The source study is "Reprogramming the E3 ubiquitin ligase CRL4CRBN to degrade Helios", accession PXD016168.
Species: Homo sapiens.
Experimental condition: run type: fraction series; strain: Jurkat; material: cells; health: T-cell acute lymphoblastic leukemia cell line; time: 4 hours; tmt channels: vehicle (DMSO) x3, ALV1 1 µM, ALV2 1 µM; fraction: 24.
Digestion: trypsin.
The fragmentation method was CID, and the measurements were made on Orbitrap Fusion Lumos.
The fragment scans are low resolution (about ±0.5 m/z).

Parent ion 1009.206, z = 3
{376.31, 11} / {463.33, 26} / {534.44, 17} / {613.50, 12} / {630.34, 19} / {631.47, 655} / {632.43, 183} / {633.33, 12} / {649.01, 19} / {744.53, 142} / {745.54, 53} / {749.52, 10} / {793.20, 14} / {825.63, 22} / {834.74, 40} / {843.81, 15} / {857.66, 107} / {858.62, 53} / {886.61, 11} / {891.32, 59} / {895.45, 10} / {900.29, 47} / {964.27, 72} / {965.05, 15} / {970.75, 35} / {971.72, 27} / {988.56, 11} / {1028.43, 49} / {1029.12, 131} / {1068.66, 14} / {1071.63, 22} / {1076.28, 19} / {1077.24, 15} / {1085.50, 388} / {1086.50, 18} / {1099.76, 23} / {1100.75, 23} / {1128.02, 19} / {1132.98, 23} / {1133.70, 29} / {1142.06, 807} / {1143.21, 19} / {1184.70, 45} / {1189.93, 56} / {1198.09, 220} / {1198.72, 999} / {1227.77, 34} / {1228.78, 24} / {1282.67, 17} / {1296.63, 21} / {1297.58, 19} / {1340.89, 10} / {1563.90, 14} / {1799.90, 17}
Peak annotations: 376.31 (y(1)), 463.33 (y(2)), 534.44 (y(3)), 631.47 (y(4)), 632.43 (y(4) 13C), 744.53 (y(5)), 745.54 (y(5) 13C), 857.66 (y(6)), 858.62 (y(6) 13C), 900.29 (b(15)(2+)), 964.27 (b(16)(2+)), 970.75 (y(7)), 971.72 (y(7) 13C), 1085.50 (b(18)(2+)), 1099.76 (y(8)), 1142.06 (b(19)(2+)), 1198.09 (b(20)(2+)), 1227.77 (y(9)), 1228.78 (y(9) 13C), 1296.63 (b(10)), 1297.58 (b(10) 13C), 1340.89 (y(10))
Top hit: [TMT6plex]-NGPGFHNDIDSNSTIQEILIPASK[TMT6plex] 99%
Modified residues: a TMT 6/10/11-plex tag on the N-terminus and a TMT 6/10/11-plex tag on K24; Calculated mass: 3024.5922 Da; Intensity explained: 62%; Backbone bonds with an ion: 11 of 23; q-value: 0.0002; Protein's organism: Homo sapiens; Precursor neutral mass: 3024.596 Da